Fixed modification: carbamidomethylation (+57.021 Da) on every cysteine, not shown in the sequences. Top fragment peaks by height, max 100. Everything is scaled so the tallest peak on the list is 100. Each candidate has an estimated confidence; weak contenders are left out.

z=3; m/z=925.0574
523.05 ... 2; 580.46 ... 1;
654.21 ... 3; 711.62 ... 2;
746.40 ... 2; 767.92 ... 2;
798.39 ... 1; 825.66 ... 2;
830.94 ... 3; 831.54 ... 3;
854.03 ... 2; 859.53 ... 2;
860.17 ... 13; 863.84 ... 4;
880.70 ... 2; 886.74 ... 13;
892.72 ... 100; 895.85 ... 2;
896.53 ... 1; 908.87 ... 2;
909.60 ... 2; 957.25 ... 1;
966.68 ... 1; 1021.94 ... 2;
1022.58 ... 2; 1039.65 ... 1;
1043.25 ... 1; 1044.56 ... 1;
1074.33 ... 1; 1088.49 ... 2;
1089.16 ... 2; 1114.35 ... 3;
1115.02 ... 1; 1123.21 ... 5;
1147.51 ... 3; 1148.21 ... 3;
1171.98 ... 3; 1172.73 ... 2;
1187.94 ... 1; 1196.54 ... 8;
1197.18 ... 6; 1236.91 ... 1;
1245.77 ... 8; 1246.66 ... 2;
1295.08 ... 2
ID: SPVFS[Phospho]DEDS[Phospho]DLDFDIGKLEQQTK
Match confidence: secure, 98%
Elemental formula: C113H175N27O50P2 | Calculated monoisotopic mass: 2772.1456 Da | Mass error: +1.7 ppm | Backbone bonds with an ion: 4 of 22 | From protein: U3 small nucleolar ribonucleoprotein protein MPP10 (Mphosph10, Q810V0) | Residues: 164-186
Interpreted peaks: parent-H3PO4^3 (892.72); y(15)-H3PO4^2 (860.17); y(20)-H3PO4^2 (1196.54); y(20)^2 (1245.77); y(19)-H3PO4^2 (1123.21); y(19)^2 (1171.98); y(11)^2 (654.21); y(6) (746.40)

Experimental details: Sample species: Mus musculus. Protein digestion was performed with trypsin. The mass spectrometer used for acquisition was LTQ Orbitrap. Fragment m/z values are accurate only to about 0.5.